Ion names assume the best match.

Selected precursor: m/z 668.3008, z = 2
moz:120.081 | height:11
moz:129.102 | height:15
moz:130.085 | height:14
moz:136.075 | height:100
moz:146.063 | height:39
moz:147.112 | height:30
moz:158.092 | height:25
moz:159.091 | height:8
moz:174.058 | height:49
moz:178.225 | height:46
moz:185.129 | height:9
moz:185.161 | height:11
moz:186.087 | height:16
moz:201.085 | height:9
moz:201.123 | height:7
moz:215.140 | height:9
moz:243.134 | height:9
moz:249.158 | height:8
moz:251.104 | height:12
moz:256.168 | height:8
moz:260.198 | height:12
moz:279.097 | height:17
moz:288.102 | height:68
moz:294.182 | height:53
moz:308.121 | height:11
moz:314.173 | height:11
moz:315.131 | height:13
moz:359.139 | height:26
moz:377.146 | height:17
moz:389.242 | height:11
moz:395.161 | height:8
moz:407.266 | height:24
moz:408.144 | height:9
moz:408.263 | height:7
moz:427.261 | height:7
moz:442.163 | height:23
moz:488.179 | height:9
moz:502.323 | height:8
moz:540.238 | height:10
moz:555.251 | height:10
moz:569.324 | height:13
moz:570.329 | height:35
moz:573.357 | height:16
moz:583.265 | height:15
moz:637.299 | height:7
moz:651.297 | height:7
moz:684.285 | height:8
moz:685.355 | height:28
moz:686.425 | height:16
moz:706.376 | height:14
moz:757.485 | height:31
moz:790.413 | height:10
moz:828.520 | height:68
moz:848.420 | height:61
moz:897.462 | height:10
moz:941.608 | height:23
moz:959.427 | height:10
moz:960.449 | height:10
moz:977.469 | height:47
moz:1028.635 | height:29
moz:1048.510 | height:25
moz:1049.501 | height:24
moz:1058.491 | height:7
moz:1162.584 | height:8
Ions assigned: [(147.112, "y1"), (294.182, "y2"), (407.266, "y3"), (570.329, "y4"), (685.355, "y5"), (848.420, "y6"), (977.469, "y7"), (1048.510, "y8"), (174.058, "b1"), (288.102, "b2"), (359.139, "b3"), (488.179, "b4"), (129.102, "y1-H2O"), (130.085, "y1-NH3"), (146.063, "a1"), (158.092, "internal NA-CO"), (186.087, "internal NA"), (251.104, "internal YD-CO"), (279.097, "internal YD"), (315.131, "internal NAE"), (408.144, "internal EYD"), (442.163, "internal YDY"), (120.081, "immonium F"), (136.075, "immonium Y")]
Likeliest peptide: (+42.01)-MNAEYDYLFK
How sure: very high, 99%
Modifications: acetylation on the N-terminus
Formula: C62H86N12O19S
Error: +1.3 ppm
Share of listed intensity explained: 57%
Cleavages seen: 9 of 9
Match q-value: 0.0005
Protein match: Uncharacterized protein (I4F81_006100, A0ACC3C0A0)
Precursor neutral mass: 1334.587 Da
Residues whose order the peaks leave open: none
Probable second peptide in the scan: SGYSLAALALELK/2 at m/z 668.38, with y2 260.198, y3 389.242, y4 502.323, y5 573.357, y7 757.485, y8 828.520, y9 941.608, y10 1028.635

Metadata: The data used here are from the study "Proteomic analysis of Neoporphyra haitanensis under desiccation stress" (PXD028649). The sample derives from Pyropia haitanensis. The study asks how the intertidal red alga Neoporphyra haitanensis responds at the protein level to desiccation and rehydration cycling. Thalli were air-dried to set relative water contents and then rehydrated. These runs compare fully hydrated thalli with thalli dried to 5% relative water content, using label-free proteomics. The sample: material: thalli; treatment: desiccation to 5% relative water content. Protein digestion was performed with trypsin. Instrument and fragmentation method: Orbitrap Fusion Lumos, HCD.